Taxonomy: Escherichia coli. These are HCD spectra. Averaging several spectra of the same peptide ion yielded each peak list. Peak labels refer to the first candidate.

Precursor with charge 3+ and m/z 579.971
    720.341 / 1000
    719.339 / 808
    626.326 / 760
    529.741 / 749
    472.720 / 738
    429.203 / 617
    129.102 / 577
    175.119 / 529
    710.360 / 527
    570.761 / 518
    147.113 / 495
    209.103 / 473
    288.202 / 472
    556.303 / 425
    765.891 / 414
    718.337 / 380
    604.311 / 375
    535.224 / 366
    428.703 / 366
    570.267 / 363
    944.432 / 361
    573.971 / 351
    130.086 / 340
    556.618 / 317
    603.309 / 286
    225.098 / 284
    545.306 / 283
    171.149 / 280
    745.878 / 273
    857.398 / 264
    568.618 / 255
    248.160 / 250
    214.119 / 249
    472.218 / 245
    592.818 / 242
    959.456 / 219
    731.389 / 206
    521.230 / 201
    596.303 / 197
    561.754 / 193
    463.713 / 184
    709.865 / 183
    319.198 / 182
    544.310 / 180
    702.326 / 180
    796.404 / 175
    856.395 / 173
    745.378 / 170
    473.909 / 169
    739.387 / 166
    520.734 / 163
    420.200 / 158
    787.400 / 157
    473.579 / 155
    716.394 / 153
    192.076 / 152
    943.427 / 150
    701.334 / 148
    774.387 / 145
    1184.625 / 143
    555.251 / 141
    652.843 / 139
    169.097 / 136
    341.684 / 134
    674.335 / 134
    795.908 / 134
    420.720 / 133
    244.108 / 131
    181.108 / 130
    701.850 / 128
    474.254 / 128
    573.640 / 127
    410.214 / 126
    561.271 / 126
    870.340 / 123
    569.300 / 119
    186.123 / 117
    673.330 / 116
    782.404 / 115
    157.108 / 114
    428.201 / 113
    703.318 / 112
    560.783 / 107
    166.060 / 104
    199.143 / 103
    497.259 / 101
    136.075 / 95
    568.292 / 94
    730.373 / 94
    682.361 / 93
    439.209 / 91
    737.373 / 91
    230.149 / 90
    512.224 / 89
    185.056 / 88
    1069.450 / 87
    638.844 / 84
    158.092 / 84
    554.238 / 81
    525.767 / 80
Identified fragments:
y1 147.11
y2 248.16
y3 319.20
b6 626.33
b10 2+ 560.78
b11 2+ 596.30
b12 2+ 652.84
b13 2+ 710.36
b14 2+ 745.88
b15 2+ 796.40
y1-H2O 129.10
y1-NH3 130.09
y2-H2O 230.15
y4-NH3 2+ 209.10
y15-H2O 2+ 782.40
b13-NH3 2+ 701.85
b15-H2O 2+ 787.40
precursor-H2O 3+ 573.97
Leading candidate: RPVTGN[+0.9840]NRSHALN[+0.9840]ATK
Estimated probability: 0.85
Explained intensity: 22%; Backbone bonds with an ion: 7 of 15; Source protein: Large ribosomal subunit protein bL28 (rpmB, P0A7M2); Residues: 11-26; Protein's organism: Escherichia coli